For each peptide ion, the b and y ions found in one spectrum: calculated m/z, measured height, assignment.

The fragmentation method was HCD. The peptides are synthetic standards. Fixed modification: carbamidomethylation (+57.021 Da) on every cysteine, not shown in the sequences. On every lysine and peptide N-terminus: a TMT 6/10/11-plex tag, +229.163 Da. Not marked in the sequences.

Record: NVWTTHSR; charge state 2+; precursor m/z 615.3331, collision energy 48
{"mz": 1055.547, "i": 30}(b7) {"mz": 886.453, "i": 50}(y7) {"mz": 831.456, "i": 50}(b5) {"mz": 730.409, "i": 130}(b4) {"mz": 629.361, "i": 290}(b3)
{"mz": 500.258, "i": 80}(y4) {"mz": 443.282, "i": 660}(b2) {"mz": 399.210, "i": 120}(y3) {"mz": 344.213, "i": 1000}(b1) {"mz": 262.151, "i": 190}(y2)
{"mz": 175.119, "i": 610}(y1)

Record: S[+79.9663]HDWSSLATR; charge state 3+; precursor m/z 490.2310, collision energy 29
{"mz": 935.458, "i": 50}(y8) {"mz": 820.431, "i": 210}(y7) {"mz": 649.254, "i": 330}(b3) {"mz": 634.352, "i": 1000}(y6) {"mz": 547.320, "i": 730}(y5)
{"mz": 461.687, "i": 120}(b5(2+)) {"mz": 460.288, "i": 290}(y4) {"mz": 418.171, "i": 220}(b4(2+)) {"mz": 397.169, "i": 60}(b1) {"mz": 347.204, "i": 340}(y3)
{"mz": 325.131, "i": 320}(b3(2+)) {"mz": 267.617, "i": 130}(b2(2+)) {"mz": 175.119, "i": 270}(y1)

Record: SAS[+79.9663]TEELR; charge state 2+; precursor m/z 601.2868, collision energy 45
{"mz": 647.336, "i": 70}(y5) {"mz": 546.288, "i": 50}(y4) {"mz": 417.246, "i": 160}(y3) {"mz": 388.239, "i": 140}(b2) {"mz": 317.202, "i": 210}(b1)
{"mz": 288.203, "i": 880}(y2) {"mz": 175.119, "i": 1000}(y1)

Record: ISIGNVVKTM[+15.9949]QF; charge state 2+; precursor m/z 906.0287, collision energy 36
{"mz": 1517.913, "i": 150}(b10) {"mz": 1468.803, "i": 110}(y11) {"mz": 1268.687, "i": 120}(y9) {"mz": 998.554, "i": 100}(y6) {"mz": 912.572, "i": 720}(b7)
{"mz": 899.486, "i": 180}(y5) {"mz": 813.503, "i": 720}(b6) {"mz": 759.460, "i": 70}(b10(2+)) {"mz": 714.435, "i": 790}(b5) {"mz": 685.942, "i": 610}(b9(2+))
{"mz": 635.418, "i": 670}(b8(2+)) {"mz": 600.392, "i": 270}(b4) {"mz": 543.370, "i": 360}(b3) {"mz": 430.286, "i": 940}(b2) {"mz": 343.254, "i": 1000}(b1)
{"mz": 166.086, "i": 40}(y1)

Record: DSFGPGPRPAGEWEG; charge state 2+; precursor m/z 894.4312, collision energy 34
{"mz": 1443.665, "i": 430}(y14) {"mz": 1397.701, "i": 40}(b12) {"mz": 1356.633, "i": 100}(y13) {"mz": 1209.565, "i": 210}(y12) {"mz": 1152.543, "i": 170}(y11)
{"mz": 1055.490, "i": 40}(y10) {"mz": 1043.547, "i": 30}(b8) {"mz": 998.469, "i": 130}(y9) {"mz": 887.446, "i": 20}(b7) {"mz": 856.915, "i": 260}(b14(2+))
{"mz": 792.394, "i": 140}(b13(2+)) {"mz": 790.393, "i": 220}(b6) {"mz": 745.315, "i": 170}(y7) {"mz": 733.372, "i": 50}(b5) {"mz": 699.354, "i": 530}(b12(2+))
{"mz": 636.319, "i": 420}(b4) {"mz": 634.833, "i": 60}(b11(2+)) {"mz": 606.322, "i": 50}(b10(2+)) {"mz": 579.298, "i": 290}(b3) {"mz": 570.804, "i": 10}(b9(2+))
{"mz": 522.277, "i": 230}(b8(2+)) {"mz": 432.229, "i": 350}(b2) {"mz": 391.161, "i": 60}(y3) {"mz": 345.197, "i": 1000}(b1) {"mz": 205.082, "i": 20}(y2)

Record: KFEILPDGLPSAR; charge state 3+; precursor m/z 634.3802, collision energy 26
{"mz": 1314.705, "i": 10}(y12) {"mz": 1089.707, "i": 60}(b5) {"mz": 1038.594, "i": 50}(y10) {"mz": 976.623, "i": 30}(b4) {"mz": 925.510, "i": 80}(y9)
{"mz": 864.011, "i": 30}(b12(2+)) {"mz": 828.492, "i": 10}(b11(2+)) {"mz": 812.426, "i": 500}(y8) {"mz": 736.450, "i": 200}(b9(2+)) {"mz": 715.373, "i": 40}(y7)
{"mz": 679.908, "i": 80}(b8(2+)) {"mz": 651.397, "i": 620}(b7(2+)) {"mz": 600.346, "i": 400}(y6) {"mz": 593.884, "i": 20}(b6(2+)) {"mz": 545.357, "i": 1000}(b5(2+))
{"mz": 488.815, "i": 340}(b4(2+)) {"mz": 463.259, "i": 40}(y9(2+)) {"mz": 432.273, "i": 220}(b3(2+)) {"mz": 430.241, "i": 70}(y4) {"mz": 406.717, "i": 160}(y8(2+))
{"mz": 367.752, "i": 30}(b2(2+)) {"mz": 294.218, "i": 40}(b1(2+)) {"mz": 175.119, "i": 70}(y1)

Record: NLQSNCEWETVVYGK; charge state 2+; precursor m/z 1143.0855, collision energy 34
{"mz": 1700.815, "i": 50}(y12) {"mz": 1689.810, "i": 30}(b12) {"mz": 1613.783, "i": 30}(y11) {"mz": 1590.742, "i": 80}(b11) {"mz": 1499.740, "i": 40}(y10)
{"mz": 1491.674, "i": 80}(b10) {"mz": 1390.626, "i": 140}(b9) {"mz": 1339.710, "i": 50}(y9) {"mz": 1261.583, "i": 110}(b8) {"mz": 1210.667, "i": 170}(y8)
{"mz": 1075.504, "i": 370}(b7) {"mz": 1024.588, "i": 200}(y7) {"mz": 946.461, "i": 180}(b6) {"mz": 895.545, "i": 320}(y6) {"mz": 794.497, "i": 220}(y5)
{"mz": 786.431, "i": 210}(b5) {"mz": 695.429, "i": 690}(y4) {"mz": 672.388, "i": 230}(b4) {"mz": 596.361, "i": 1000}(y3) {"mz": 585.356, "i": 650}(b3)
{"mz": 457.297, "i": 460}(b2) {"mz": 433.297, "i": 790}(y2) {"mz": 376.276, "i": 380}(y1) {"mz": 344.213, "i": 550}(b1)

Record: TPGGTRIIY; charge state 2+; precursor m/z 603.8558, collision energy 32
{"mz": 876.494, "i": 1000}(y8) {"mz": 779.441, "i": 50}(y7) {"mz": 722.420, "i": 20}(y6) {"mz": 643.361, "i": 40}(b5) {"mz": 542.314, "i": 50}(b4)
{"mz": 513.319, "i": 280}(b8(2+)) {"mz": 485.292, "i": 40}(b3) {"mz": 456.777, "i": 90}(b7(2+)) {"mz": 438.751, "i": 20}(y8(2+)) {"mz": 400.235, "i": 230}(b6(2+))
{"mz": 331.218, "i": 520}(b1) {"mz": 295.165, "i": 40}(y2) {"mz": 182.081, "i": 30}(y1)

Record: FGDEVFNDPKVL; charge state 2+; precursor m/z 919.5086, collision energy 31
{"mz": 1461.779, "i": 10}(y11) {"mz": 1289.730, "i": 40}(y9) {"mz": 1160.688, "i": 20}(y8) {"mz": 1153.536, "i": 520}(b8) {"mz": 1061.619, "i": 40}(y7)
{"mz": 1038.509, "i": 30}(b7) {"mz": 924.466, "i": 40}(b6) {"mz": 914.551, "i": 30}(y6) {"mz": 853.961, "i": 170}(b11(2+)) {"mz": 804.427, "i": 170}(b10(2+))
{"mz": 800.508, "i": 30}(y5) {"mz": 777.398, "i": 80}(b5) {"mz": 685.481, "i": 1000}(y4) {"mz": 678.330, "i": 80}(b4) {"mz": 549.287, "i": 230}(b3)
{"mz": 434.260, "i": 10}(b2) {"mz": 377.239, "i": 60}(b1)

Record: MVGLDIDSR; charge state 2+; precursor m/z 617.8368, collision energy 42
{"mz": 973.523, "i": 50}(b7) {"mz": 874.463, "i": 30}(y8) {"mz": 858.496, "i": 10}(b6) {"mz": 775.394, "i": 30}(y7) {"mz": 745.412, "i": 230}(b5)
{"mz": 630.385, "i": 40}(b4) {"mz": 605.289, "i": 10}(y5) {"mz": 517.301, "i": 110}(b3) {"mz": 490.262, "i": 120}(y4) {"mz": 460.279, "i": 90}(b2)
{"mz": 377.178, "i": 20}(y3) {"mz": 361.211, "i": 230}(b1) {"mz": 262.151, "i": 1000}(y2) {"mz": 175.119, "i": 140}(y1)

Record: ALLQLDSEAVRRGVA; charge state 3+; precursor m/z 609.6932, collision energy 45
{"mz": 944.527, "i": 90}(y9) {"mz": 883.545, "i": 90}(b6) {"mz": 857.495, "i": 40}(y8) {"mz": 791.467, "i": 20}(b12(2+)) {"mz": 763.936, "i": 30}(y14(2+))
{"mz": 728.453, "i": 50}(y7) {"mz": 713.417, "i": 60}(b11(2+)) {"mz": 707.394, "i": 40}(y13(2+)) {"mz": 655.434, "i": 440}(b4) {"mz": 558.347, "i": 20}(y5)
{"mz": 527.375, "i": 690}(b3) {"mz": 472.767, "i": 370}(y9(2+)) {"mz": 414.291, "i": 1000}(b2) {"mz": 402.246, "i": 110}(y4) {"mz": 364.730, "i": 110}(y7(2+))
{"mz": 329.211, "i": 50}(y6(2+)) {"mz": 301.207, "i": 480}(b1) {"mz": 279.677, "i": 30}(y5(2+))

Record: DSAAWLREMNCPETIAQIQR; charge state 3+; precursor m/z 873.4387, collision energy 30
{"mz": 1460.698, "i": 90}(y12) {"mz": 1222.599, "i": 180}(b19(2+)) {"mz": 1215.615, "i": 160}(y10) {"mz": 1158.569, "i": 190}(b18(2+)) {"mz": 1137.560, "i": 590}(y19(2+))
{"mz": 1102.027, "i": 520}(b17(2+)) {"mz": 1094.043, "i": 150}(y18(2+)) {"mz": 1058.525, "i": 150}(y17(2+)) {"mz": 1055.584, "i": 740}(y9) {"mz": 1037.998, "i": 470}(b16(2+))
{"mz": 1023.006, "i": 130}(y16(2+)) {"mz": 1002.479, "i": 290}(b15(2+)) {"mz": 945.937, "i": 590}(b14(2+)) {"mz": 929.967, "i": 110}(y15(2+)) {"mz": 895.414, "i": 580}(b13(2+))
{"mz": 830.892, "i": 80}(b12(2+)) {"mz": 829.489, "i": 420}(y7) {"mz": 782.366, "i": 690}(b11(2+)) {"mz": 760.383, "i": 500}(b5) {"mz": 728.441, "i": 160}(y6)
{"mz": 702.351, "i": 320}(b10(2+)) {"mz": 645.329, "i": 110}(b9(2+)) {"mz": 615.357, "i": 270}(y5) {"mz": 579.809, "i": 160}(b8(2+)) {"mz": 574.303, "i": 380}(b4)
{"mz": 544.320, "i": 100}(y4) {"mz": 528.296, "i": 110}(y9(2+)) {"mz": 515.288, "i": 350}(b7(2+)) {"mz": 503.266, "i": 160}(b3) {"mz": 432.229, "i": 130}(b2)
{"mz": 416.262, "i": 110}(y3) {"mz": 345.197, "i": 770}(b1) {"mz": 303.178, "i": 100}(y2) {"mz": 175.119, "i": 1000}(y1)

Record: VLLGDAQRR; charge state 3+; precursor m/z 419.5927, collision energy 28
{"mz": 727.455, "i": 190}(b5) {"mz": 612.428, "i": 20}(b4) {"mz": 555.407, "i": 30}(b3) {"mz": 541.830, "i": 60}(b8(2+)) {"mz": 464.770, "i": 40}(y8(2+))
{"mz": 442.323, "i": 190}(b2) {"mz": 408.228, "i": 20}(y7(2+)) {"mz": 351.686, "i": 10}(y6(2+)) {"mz": 329.239, "i": 70}(b1) {"mz": 323.175, "i": 30}(y5(2+))
{"mz": 265.662, "i": 1000}(y4(2+)) {"mz": 175.119, "i": 80}(y1)

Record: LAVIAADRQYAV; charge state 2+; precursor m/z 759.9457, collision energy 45
{"mz": 1176.637, "i": 70}(y11) {"mz": 1105.600, "i": 40}(y10) {"mz": 1039.646, "i": 20}(b8) {"mz": 1006.532, "i": 90}(y9) {"mz": 893.448, "i": 60}(y8)
{"mz": 883.545, "i": 110}(b7) {"mz": 822.410, "i": 30}(y7) {"mz": 768.518, "i": 60}(b6) {"mz": 751.373, "i": 20}(y6) {"mz": 697.481, "i": 260}(b5)
{"mz": 636.346, "i": 300}(y5) {"mz": 626.444, "i": 400}(b4) {"mz": 520.327, "i": 80}(b8(2+)) {"mz": 513.360, "i": 850}(b3) {"mz": 414.291, "i": 1000}(b2)
{"mz": 343.254, "i": 840}(b1) {"mz": 189.123, "i": 60}(y2) {"mz": 118.086, "i": 40}(y1)